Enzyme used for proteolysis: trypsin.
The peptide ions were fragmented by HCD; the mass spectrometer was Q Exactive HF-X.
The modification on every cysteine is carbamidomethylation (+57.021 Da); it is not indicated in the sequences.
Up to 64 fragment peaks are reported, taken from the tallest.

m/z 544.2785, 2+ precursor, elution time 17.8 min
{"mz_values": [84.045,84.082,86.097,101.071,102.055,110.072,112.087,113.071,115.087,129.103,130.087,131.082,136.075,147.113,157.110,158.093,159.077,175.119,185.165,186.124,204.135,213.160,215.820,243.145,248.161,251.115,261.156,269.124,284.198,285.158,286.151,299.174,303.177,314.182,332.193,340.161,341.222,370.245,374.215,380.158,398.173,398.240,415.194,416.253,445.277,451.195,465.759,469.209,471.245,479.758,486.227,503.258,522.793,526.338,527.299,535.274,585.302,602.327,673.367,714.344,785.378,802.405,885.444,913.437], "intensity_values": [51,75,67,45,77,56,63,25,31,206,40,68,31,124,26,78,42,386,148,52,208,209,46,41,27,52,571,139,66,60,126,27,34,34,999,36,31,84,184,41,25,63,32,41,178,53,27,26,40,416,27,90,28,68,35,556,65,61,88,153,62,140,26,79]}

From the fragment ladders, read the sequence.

Precursor (2+) at m/z 544.2785: neutral mass 1086.542 Da.

y ions read from the C-terminal end; the starting point is water plus a proton (19.018):
y1 175.119: +156.101 = R
y2 303.177: +128.058 = Q
y3 374.215: +71.038 = A
y4 503.258: +129.043 = E
y5 602.327: +99.069 = V
y6 673.367: +71.040 = A
y7 802.405: +129.038 = E
Between the last y ion and the whole peptide (MH+): 285.14 = tentatively E + R, or V + W, order unknown

The b-ion series, read from the N-terminus, with a start of 1.007 (one proton):
b2 286.151: +285.144 = tentatively E + R, or V + W, order unknown
b3 415.194: +129.043 = E
b4 486.227: +71.033 = A
b5 585.302: +99.075 = V
b6 714.344: +129.042 = E
b7 785.378: +71.034 = A
b8 913.437: +128.059 = Q
Taking water and the last b ion from MH+ leaves 156.10 = R

These steps get as far as [gap 285.144]EAVEAQR, leaving the gaps open.

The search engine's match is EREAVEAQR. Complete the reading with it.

285.144 = ER (calculated 285.144)
The peptide's calculated mass is 1086.542 Da.

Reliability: 0.99
Peak assignments: 84.045 is imm(E-H2O), 101.071 is imm(Q), 102.055 is a1, 112.087 is imm(R-NH3), 157.110 is y1-H2O, 158.093 is y1-NH3, 175.119 is y1, 269.124 is b2-NH3, 286.151 is b2, 303.177 is y2, 374.215 is y3, 415.194 is b3, 469.209 is b4-NH3, 471.245 is y8-NH3++, 479.758 is y8++, 486.227 is b4, 503.258 is y4, 535.274 is precursor-H2O++, 585.302 is b5, 602.327 is y5, 673.367 is y6, 714.344 is b6, 785.378 is b7, 802.405 is y7, 885.444 is a8, 913.437 is b8